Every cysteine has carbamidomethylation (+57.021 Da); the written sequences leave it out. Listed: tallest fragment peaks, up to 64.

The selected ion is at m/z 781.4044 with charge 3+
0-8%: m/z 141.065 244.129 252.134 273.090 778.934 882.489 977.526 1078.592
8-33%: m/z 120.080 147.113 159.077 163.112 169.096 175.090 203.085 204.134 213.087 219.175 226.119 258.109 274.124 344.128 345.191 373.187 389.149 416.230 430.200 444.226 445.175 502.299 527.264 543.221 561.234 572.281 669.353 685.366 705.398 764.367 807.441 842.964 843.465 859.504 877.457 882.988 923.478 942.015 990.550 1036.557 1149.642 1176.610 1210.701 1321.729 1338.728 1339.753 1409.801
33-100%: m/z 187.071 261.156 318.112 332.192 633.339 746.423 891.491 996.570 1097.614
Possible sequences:
1) GEMAATPAGFAQLTHLLMGLAGGK [near certain, 99%]
Mods: none
Monoisotopic mass: 2341.1923 Da
Precursor mass error: -0.4 ppm
Share of listed intensity explained: 75%
Backbone bonds with an ion: 20 of 23
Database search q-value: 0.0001
Species: Homo sapiens
Precursor neutral mass: 2341.191 Da
Fragment matches: 120.08 [Imm-F] | 147.11 [y_1] | 159.08 [a_2] | 169.10 [internal-PA] | 175.09 [internal-MA-28] | 187.07 [b_2] | 203.09 [internal-MA] | 204.13 [y_2] | 226.12 [internal-PAG] | 244.13 [y_3-17] | 261.16 [y_3] | 274.12 [internal-MAA] | 318.11 [b_3] | 332.19 [y_4] | 373.19 [internal-PAGF] | 389.15 [b_4] | 444.23 [internal-PAGFA] | 502.30 [y_6] | 543.22 [b_6-18] | 561.23 [b_6] | 572.28 [internal-PAGFAQ] | 633.34 [y_7] | 705.40 [y_14^2] | 746.42 [y_8] | 778.93 [y_15^2] | 807.44 [y_16^2] | 842.96 [y_17^2] | 843.47 [y_17^2+i] | 859.50 [y_9] | 882.49 [y_18-18^2] | 882.99 [y_18-18^2+i] | 891.49 [y_18^2] | 942.02 [y_19^2] | 977.53 [y_20^2] | 996.57 [y_10] | 1097.61 [y_11] | 1210.70 [y_12] | 1321.73 [y_13-17] | 1409.80 [y_14]

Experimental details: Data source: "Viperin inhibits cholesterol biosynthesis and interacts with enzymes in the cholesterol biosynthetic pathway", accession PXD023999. Species of origin: Homo sapiens. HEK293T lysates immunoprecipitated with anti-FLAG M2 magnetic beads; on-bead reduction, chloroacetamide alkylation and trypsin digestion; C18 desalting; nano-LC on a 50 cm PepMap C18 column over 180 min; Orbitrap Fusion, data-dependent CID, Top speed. Sample details: strain: HEK293T; material: cells; genotype: 3x-FLAG-viperin overexpression; treatment: anti-FLAG pull-down; extract: anti-FLAG immunoprecipitation. Digested with trypsin. MS instrument: Orbitrap Fusion | fragmentation: HCD.